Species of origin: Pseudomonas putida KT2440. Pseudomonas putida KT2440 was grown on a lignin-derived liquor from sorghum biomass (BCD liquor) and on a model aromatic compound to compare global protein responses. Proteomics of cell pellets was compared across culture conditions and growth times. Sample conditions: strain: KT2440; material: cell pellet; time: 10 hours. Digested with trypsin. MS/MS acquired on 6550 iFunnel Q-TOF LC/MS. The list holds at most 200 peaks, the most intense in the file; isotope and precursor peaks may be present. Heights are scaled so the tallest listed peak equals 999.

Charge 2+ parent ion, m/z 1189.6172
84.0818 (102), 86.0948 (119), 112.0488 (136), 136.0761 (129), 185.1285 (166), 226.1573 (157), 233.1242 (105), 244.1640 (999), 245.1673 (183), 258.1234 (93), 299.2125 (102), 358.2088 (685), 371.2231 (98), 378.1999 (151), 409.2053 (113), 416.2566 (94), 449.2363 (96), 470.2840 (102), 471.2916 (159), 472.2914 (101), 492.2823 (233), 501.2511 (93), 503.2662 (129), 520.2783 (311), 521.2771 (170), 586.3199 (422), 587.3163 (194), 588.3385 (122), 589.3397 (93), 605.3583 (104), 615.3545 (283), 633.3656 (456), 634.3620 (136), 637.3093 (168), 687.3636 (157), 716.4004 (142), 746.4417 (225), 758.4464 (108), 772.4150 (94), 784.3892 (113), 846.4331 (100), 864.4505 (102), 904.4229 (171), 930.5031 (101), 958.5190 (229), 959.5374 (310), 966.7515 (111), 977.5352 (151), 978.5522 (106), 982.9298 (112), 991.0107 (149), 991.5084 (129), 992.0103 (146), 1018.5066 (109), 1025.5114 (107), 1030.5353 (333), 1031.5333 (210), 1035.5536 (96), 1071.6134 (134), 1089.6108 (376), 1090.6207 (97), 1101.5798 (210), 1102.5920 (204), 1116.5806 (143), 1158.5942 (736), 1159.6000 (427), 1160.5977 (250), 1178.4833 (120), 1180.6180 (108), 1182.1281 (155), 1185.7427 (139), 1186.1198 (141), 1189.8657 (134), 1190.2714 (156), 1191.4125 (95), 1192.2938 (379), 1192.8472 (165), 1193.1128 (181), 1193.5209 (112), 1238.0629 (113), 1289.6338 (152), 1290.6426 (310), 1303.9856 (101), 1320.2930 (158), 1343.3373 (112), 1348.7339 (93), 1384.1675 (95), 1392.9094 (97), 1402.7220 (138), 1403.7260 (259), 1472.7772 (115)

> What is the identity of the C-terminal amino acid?
Lysine [K].

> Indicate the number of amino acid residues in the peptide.
Residues: 22.

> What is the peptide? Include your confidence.
LAATYIITELMGATELTDLNPK (0.99)

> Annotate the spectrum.
244.1640 → y2
358.2088 → y3
471.2916 → y4
586.3199 → y5
687.3636 → y6
1030.5353 → y9
1101.5798 → y10
1158.5942 → y11
1289.6338 → y12
1402.7220 → y13
185.1285 → b2
520.2783 → b5
633.3656 → b6
746.4417 → b7
1089.6108 → b10
1348.7339 → b13
864.4505 → y16-H2O++
615.3545 → b6-H2O
958.5190 → b9-H2O
1071.6134 → b10-H2O
492.2823 → a5
1180.6180 → precursor-H2O++
378.1999 → TYI internal
449.2363 → ATYI internal
84.0818 → imm. K-NH3
86.0948 → imm. L/I
136.0761 → imm. Y
245.1673 → y2 iso1
472.2914 → y4 iso1
521.2771 → b5 iso1
1031.5333 → y9 iso1
1090.6207 → b10 iso1
1102.5920 → y10 iso1
1159.6000 → y11 iso1
1160.5977 → y11 iso2

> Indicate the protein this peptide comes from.
Dehydrogenase subunit (PP_1661, Q88MB3), residues 518 to 539.

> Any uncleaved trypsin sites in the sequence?
No, none.